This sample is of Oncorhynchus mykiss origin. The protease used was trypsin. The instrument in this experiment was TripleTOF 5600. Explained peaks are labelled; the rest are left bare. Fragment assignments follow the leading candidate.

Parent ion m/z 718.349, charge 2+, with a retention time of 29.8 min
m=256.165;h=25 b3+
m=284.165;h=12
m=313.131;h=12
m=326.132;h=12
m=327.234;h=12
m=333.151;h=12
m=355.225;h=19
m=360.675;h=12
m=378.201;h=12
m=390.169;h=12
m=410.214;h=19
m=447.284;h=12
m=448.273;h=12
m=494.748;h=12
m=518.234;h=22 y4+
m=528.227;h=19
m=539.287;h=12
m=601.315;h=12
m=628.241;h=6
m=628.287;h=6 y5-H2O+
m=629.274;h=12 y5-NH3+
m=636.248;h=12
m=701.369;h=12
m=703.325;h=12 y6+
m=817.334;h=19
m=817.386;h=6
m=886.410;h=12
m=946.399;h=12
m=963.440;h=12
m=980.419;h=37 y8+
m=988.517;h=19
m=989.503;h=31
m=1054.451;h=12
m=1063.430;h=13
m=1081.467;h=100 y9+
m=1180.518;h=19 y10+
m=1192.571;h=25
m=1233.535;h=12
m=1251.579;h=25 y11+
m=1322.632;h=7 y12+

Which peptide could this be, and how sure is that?
LAAVTYNGQDNNR
Probability: 99%

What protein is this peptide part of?
Septin (GSONMT00077010001, A0A060VT69), residues 347 to 359; it is shared, with other genes numbering 11.

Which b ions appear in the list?
b3.

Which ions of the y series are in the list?
y4, y6, y8, y9, y10, y11 and y12.

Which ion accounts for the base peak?
m/z 1081.467 is due to y9+, that is, the last 9 residues (TYNGQDNNR), charge 1+.